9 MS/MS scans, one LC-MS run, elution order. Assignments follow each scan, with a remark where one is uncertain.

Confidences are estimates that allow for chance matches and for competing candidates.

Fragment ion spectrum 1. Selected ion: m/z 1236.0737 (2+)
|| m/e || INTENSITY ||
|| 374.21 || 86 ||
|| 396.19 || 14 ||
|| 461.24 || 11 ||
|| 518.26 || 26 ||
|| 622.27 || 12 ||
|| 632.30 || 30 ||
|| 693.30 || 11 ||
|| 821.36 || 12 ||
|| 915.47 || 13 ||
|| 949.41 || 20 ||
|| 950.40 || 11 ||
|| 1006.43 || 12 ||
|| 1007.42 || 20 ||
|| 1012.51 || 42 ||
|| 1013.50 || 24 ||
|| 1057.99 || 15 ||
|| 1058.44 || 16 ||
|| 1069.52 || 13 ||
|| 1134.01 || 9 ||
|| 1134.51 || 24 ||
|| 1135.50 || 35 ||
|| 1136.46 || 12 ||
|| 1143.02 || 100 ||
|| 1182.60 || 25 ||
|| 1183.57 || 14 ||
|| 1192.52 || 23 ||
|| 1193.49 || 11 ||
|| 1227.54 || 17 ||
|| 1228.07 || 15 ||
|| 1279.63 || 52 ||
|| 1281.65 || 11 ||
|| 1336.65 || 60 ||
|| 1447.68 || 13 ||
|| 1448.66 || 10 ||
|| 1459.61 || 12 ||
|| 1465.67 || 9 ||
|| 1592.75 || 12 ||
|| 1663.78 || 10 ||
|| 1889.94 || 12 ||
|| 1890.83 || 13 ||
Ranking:
- GEP[Oxidation]GP[Oxidation]QGH[Oxidation]AGAQGPP[Oxidation]GPP[Oxidation]GINGSP[Oxidation]GGK (tentative, 40%)
- none of these (tentative, 60%)
Fragment ions:
374.21: y4+
461.24: y5+
518.26: y6+
632.30: y7+
915.47: y10+
1012.51: y11+
1069.52: y12+
1182.60: y13+
1279.63: y14+
1336.65: y15+
1592.75: y18+
1663.78: y19+
1057.99: y23++
1143.02: y25++
1007.42: b11+
1192.52: b13+
1459.61: b16+
1134.51: b25++
1447.68: y16-NH3+
1134.01: y25-H2O++
693.30: b15-NH3++
1227.54: precursor-NH3++
396.19: internal QGPP[Oxidation]

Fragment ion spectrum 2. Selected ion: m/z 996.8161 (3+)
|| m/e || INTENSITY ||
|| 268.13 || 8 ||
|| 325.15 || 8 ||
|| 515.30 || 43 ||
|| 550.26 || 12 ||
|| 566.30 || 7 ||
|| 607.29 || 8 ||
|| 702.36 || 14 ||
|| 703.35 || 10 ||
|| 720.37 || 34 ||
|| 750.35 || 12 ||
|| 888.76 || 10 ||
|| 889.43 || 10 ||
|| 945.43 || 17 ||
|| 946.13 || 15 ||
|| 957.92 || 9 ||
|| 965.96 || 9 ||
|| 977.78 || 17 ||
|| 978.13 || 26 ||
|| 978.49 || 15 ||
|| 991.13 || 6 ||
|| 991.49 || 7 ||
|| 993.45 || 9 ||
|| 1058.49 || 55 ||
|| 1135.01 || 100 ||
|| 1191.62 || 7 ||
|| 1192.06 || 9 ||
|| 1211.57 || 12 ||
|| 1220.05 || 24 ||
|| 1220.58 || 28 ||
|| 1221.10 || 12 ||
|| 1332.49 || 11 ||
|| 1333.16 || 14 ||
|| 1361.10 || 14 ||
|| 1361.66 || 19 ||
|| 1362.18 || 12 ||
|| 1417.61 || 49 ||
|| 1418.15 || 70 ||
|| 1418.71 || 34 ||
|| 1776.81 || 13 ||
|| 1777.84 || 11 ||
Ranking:
- GPP[Oxidation]GPQGLP[Oxidation]GLAGTAGEP[Oxidation]GRDGNP[Oxidation]GSDGLP[Oxidation]GR (doubtful, 35%)
- none of these (leaning, 65%)
Fragment ions:
515.30: y5+
1058.49: y11+
750.35: y15++
957.92: y20++
993.45: y21++
1135.01: y24++
1220.05: y26++
268.13: b3+
325.15: b4+
550.26: b6+
607.29: b7+
720.37: b8+
965.96: b21++
1211.57: y26-NH3++
702.36: b8-H2O+
703.35: b8-NH3+
991.13: precursor-NH3+++

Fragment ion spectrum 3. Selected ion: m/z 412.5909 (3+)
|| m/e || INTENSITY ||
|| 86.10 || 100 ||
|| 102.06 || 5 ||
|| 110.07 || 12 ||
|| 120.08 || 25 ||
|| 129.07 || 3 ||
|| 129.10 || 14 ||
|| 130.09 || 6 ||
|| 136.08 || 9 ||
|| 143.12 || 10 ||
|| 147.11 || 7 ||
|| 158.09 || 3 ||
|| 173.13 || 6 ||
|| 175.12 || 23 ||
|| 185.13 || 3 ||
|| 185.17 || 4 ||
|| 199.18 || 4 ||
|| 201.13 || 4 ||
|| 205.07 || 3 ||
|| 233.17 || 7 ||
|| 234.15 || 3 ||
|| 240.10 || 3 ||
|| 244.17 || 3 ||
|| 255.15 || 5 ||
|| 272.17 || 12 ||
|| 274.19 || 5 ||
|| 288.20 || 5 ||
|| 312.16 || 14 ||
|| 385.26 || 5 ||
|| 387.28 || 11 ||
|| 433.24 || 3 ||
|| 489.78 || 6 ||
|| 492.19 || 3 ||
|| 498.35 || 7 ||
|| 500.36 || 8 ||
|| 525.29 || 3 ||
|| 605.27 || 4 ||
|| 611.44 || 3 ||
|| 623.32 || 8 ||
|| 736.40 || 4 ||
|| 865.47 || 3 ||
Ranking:
- HK[Methyl]DIDILIVR (tentative, 60%)
- HKDID[Methyl]ILIVR (doubtful, 15%)
- HKD[Methyl]IDILIVR (doubtful, 15%)
- none of these (doubtful, 10%)
The doubt is over which residue is modified.
Protein's organism: Homo sapiens
Fragment ions (first sequence):
175.12: y1+
274.19: y2+
387.28: y3+
500.36: y4+
623.32: b5+
312.16: b5++
736.40: b6+
158.09: y1-NH3+
86.10: L/I immonium
110.07: H immonium

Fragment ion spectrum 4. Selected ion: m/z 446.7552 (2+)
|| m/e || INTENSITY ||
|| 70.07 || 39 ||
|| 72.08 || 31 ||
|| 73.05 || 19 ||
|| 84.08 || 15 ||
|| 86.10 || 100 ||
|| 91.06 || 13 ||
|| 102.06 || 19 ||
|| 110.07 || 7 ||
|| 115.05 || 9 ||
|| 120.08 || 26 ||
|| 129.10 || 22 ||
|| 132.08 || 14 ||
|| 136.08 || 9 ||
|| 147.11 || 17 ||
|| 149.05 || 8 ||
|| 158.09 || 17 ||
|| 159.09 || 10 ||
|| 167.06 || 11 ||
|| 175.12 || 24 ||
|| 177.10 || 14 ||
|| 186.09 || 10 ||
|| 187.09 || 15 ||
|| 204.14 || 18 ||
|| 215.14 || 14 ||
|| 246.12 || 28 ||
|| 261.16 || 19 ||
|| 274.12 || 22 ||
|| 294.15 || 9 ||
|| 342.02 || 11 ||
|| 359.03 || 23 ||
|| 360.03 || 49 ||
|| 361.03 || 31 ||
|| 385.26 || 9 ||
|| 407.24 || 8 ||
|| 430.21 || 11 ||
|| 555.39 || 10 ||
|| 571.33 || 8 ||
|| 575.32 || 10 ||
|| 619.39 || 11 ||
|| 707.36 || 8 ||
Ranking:
- SWVLLM[Oxidation]K (tentative, 60%)
- none of these (tentative, 40%)
Fragment ions:
147.11: y1+
294.15: y2+
407.24: y3+
619.39: y5+
274.12: b2+
129.10: y1-H2O+
555.39: y5-CH4SO+
246.12: a2+
72.08: V immonium
84.08: K-NH3 immonium
86.10: L/I immonium
159.09: W immonium

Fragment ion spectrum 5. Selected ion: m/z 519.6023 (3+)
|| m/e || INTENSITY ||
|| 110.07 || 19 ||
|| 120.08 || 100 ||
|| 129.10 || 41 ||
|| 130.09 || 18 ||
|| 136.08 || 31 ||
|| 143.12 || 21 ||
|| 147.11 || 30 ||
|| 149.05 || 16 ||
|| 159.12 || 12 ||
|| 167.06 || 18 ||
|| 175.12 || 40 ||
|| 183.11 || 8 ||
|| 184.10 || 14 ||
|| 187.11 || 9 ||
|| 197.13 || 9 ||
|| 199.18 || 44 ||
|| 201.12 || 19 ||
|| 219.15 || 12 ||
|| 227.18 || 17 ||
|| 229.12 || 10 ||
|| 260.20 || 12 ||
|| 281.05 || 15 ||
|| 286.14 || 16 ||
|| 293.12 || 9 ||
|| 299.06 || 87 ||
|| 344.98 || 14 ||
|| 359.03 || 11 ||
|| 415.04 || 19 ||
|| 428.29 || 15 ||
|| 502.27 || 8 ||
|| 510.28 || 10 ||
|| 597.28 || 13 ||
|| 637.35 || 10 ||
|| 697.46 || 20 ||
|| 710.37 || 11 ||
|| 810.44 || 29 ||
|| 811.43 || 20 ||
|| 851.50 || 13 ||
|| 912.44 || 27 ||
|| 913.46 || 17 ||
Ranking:
- LDGLFVSDLNGGH[Carbamidomethyl]R (doubtful, 35%)
- none of these (leaning, 65%)
Fragment ions:
175.12: y1+
597.28: y5+
710.37: y6+
912.44: y8+
229.12: b2+
286.14: b3+
201.12: a2+
110.07: H immonium
120.08: F immonium

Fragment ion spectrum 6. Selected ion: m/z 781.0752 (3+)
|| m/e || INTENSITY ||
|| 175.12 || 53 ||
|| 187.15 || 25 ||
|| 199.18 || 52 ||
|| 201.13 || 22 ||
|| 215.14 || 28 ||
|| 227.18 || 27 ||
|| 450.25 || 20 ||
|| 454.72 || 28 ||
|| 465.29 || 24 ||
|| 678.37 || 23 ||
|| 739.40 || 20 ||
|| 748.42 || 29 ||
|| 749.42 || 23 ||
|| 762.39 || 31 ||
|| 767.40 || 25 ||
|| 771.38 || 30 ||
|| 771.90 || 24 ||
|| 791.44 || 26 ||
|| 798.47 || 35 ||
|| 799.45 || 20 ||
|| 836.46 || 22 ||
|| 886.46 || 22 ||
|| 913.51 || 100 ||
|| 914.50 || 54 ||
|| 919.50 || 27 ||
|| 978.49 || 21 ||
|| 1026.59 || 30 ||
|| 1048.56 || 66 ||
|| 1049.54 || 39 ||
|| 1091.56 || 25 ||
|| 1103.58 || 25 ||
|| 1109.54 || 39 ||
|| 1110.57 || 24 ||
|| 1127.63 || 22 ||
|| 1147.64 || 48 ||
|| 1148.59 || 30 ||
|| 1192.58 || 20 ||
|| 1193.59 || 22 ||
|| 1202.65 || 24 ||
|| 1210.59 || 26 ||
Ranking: none found

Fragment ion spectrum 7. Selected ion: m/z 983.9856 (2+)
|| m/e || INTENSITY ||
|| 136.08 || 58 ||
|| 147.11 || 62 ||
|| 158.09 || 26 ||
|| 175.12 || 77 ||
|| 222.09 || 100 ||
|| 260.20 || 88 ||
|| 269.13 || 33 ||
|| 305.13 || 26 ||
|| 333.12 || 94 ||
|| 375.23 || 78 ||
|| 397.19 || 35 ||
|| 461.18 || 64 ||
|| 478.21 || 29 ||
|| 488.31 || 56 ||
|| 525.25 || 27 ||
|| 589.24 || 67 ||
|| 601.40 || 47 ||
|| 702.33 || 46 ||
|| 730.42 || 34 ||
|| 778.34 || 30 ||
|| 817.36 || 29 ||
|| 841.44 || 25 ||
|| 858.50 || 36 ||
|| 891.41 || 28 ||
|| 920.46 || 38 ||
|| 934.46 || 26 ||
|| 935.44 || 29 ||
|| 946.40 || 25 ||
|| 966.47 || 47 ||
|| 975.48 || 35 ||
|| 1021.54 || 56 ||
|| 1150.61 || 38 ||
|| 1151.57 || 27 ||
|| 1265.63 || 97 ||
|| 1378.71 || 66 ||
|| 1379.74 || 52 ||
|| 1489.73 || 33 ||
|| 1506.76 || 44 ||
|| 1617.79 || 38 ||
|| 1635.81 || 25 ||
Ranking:
- [Carbamidomethyl]-M[Oxidation]QQQLDEYQELLDIK (leaning, 75%)
- none of these (doubtful, 25%)
Fragment ions:
147.11: y1+
260.20: y2+
375.23: y3+
488.31: y4+
601.40: y5+
858.50: y7+
1021.54: y8+
1150.61: y9+
1265.63: y10+
1378.71: y11+
1506.76: y12+
333.12: b2+
461.18: b3+
589.24: b4+
702.33: b5+
817.36: b6+
946.40: b7+
1489.73: y12-NH3+
1617.79: y13-NH3+
269.13: b2-CH4SO+
305.13: a2+
975.48: precursor-NH3++
136.08: Y immonium

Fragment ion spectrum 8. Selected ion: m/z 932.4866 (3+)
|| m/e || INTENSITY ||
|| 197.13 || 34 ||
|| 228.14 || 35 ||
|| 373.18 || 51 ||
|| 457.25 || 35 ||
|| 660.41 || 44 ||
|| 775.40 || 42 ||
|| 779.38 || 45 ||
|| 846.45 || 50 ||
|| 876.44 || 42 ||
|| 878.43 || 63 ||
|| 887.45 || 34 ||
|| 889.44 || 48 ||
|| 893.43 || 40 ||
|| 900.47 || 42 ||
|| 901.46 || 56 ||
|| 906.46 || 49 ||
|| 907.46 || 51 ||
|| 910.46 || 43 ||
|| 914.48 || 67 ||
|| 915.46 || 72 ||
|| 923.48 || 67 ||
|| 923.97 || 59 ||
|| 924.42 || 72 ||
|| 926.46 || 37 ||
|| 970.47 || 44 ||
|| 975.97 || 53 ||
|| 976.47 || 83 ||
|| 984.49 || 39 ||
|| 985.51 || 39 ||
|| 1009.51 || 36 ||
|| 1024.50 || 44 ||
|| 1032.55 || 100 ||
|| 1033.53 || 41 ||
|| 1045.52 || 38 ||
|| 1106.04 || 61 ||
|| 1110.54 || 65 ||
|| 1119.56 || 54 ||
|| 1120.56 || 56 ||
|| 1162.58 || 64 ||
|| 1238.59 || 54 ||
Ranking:
- ETAAVIFLHGLGDTGH[Carbamidomethyl]SWADALSTIR (doubtful, 15%)
- ETAAVIFLH[Carbamidomethyl]GLGDTGHSWADALSTIR (doubtful, 15%)
- none of these (leaning, 70%)
The doubt is over which residue is modified.
Fragment ions (first sequence):
660.41: y6+
846.45: y8+
1032.55: y9+
907.46: y17++
975.97: y18++
1106.04: y20++
1162.58: y21++
373.18: b4+
926.46: precursor-H2O+++
228.14: internal GLG
976.47: y18++ isotope

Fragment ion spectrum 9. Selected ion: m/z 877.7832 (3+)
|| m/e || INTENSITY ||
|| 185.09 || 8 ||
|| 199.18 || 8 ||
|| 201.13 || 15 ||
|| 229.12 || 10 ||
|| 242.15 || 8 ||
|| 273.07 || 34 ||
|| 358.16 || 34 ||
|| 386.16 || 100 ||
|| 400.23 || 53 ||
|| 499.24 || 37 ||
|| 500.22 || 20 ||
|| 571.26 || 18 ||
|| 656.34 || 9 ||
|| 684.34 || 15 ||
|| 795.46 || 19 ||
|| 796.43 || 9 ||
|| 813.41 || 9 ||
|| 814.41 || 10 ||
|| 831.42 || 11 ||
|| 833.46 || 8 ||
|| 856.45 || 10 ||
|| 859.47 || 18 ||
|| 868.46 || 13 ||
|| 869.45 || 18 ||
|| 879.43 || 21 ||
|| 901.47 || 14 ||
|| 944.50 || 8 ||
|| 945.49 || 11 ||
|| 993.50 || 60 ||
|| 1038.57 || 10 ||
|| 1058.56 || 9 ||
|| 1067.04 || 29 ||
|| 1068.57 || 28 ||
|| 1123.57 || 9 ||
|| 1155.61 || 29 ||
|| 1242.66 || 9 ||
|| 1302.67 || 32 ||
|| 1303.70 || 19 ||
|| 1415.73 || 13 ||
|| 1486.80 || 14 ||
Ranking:
- [Formyl]-DELLFPSWEALFSGSEGPLKPGAR (tentative, 40%)
- none of these (tentative, 60%)
Fragment ions:
400.23: y4+
1068.57: y11+
1155.61: y12+
1302.67: y13+
1486.80: y15+
901.47: y17++
993.50: y19++
1067.04: y20++
1123.57: y21++
273.07: b2+
386.16: b3+
499.24: b4+
358.16: a3+
185.09: internal PS

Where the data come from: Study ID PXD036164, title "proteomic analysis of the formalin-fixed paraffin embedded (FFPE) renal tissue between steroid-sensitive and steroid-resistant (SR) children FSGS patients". In terms of species, the sample is from Homo sapiens. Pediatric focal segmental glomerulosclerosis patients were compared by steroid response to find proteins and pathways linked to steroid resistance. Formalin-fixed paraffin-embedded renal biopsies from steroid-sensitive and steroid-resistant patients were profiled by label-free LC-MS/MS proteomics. Sample conditions: material: kidney biopsy, formalin-fixed paraffin-embedded; clinical group: focal segmental glomerulosclerosis (children). The digestion used trypsin. The instrument was Q Exactive HF, and the fragmentation method was HCD.